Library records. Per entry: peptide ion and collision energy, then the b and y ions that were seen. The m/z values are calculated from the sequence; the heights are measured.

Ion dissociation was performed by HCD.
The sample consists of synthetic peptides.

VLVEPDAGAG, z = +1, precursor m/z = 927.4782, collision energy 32
147.076  2 = y2
204.098  2 = y3
213.160  34 = b2
275.135  8 = y4
312.228  15 = b3
390.162  3 = y5
441.271  7 = b4
487.215  100 = y6
616.257  6 = y7
724.388  3 = b7
781.409  2 = b8

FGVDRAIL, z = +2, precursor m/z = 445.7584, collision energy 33
132.102  10 = y1
205.097  15 = b2
288.150  1 = b5++
323.669  2 = b6++
472.324  11 = y4
575.294  7 = b5
587.351  25 = y5
646.331  19 = b6
686.420  33 = y6
743.441  100 = y7
759.415  9 = b7

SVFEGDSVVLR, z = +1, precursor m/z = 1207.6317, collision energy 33
175.119  31 = y1
187.108  2 = b2
288.203  3 = y2
334.176  3 = b3
387.271  7 = y3
463.219  3 = b4
486.340  5 = y4
573.372  100 = y5
635.267  8 = b6
722.299  8 = b7
745.420  30 = y7
821.368  4 = b8
920.436  4 = b9
1021.531  3 = y9

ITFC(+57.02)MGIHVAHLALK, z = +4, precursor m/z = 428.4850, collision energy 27
147.113  11 = y1
215.139  13 = b2
260.197  9 = y2
331.234  6 = y3
376.245  1 = y7++
444.318  5 = y4
444.774  15 = y8++
450.578  10 = y12+++
499.600  22 = y13+++
501.316  2 = y9++
529.827  24 = y10++
533.283  3 = y14+++
581.377  4 = y5
595.347  55 = y11++
652.414  15 = y6
675.363  100 = y12++
748.897  13 = y13++
751.482  12 = y7
888.541  11 = y8
1058.647  4 = y10